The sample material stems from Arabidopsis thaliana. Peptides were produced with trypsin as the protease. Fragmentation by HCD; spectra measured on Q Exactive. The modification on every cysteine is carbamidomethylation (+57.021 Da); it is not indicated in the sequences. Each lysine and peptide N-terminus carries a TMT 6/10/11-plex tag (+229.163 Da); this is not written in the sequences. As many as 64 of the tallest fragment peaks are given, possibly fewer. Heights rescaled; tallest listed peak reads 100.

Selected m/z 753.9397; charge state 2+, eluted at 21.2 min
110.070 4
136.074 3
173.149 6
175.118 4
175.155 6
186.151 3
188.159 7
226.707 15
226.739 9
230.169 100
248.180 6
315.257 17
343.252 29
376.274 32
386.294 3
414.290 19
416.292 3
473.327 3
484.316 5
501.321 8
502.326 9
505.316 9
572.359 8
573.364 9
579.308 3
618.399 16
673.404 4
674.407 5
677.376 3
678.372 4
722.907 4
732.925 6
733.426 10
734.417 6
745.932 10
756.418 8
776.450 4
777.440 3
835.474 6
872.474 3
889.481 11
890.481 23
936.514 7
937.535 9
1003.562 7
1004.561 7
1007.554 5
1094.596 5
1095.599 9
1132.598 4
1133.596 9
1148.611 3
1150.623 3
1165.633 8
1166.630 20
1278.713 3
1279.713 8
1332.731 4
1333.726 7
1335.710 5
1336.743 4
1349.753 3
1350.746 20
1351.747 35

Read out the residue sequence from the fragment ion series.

The precursor has m/z 753.9397 and charge 2+, which gives a neutral mass of 1505.865 Da.

For the y series, read from the C-terminus and start from water plus a proton (19.018):
y1 376.274: +357.256 = K(+229.16)
y2 505.316: +129.042 = E
y3 618.399: +113.083 = L/I
y4 733.426: +115.027 = D
From the end of the y ladder to the whole peptide (MH+): 773.45 = residues left unassigned

b ladder from the N-terminus, baseline proton = 1.007:
b1 343.252: +342.245 = L/I with the terminal +229.16
b2 414.290: +71.038 = A
b3 501.321: +87.031 = S
b4 572.359: +71.038 = A
b5 673.404: +101.045 = T
b7 889.481: +216.077 = a mass that would fit D + T, or E + S
MH+ minus water minus the last b ion: 599.38 = residues left unassigned

The complement of y 733.426 lies 101.05 from b 673.404: T

It matches LASATTDLEK, which is 1505.871 Da by calculation. Note that the steps do not separate L from I.

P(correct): 99%
Matched peaks:
intact tag 230.169
y1 376.274
b1 343.252
b2 414.290
a1 315.257
y3 618.399
b7 889.481
y4 733.426
y2 505.316
b4 572.359
b3 501.321
y4 M+1 734.417
b5 673.404
a2 386.294
a3 473.327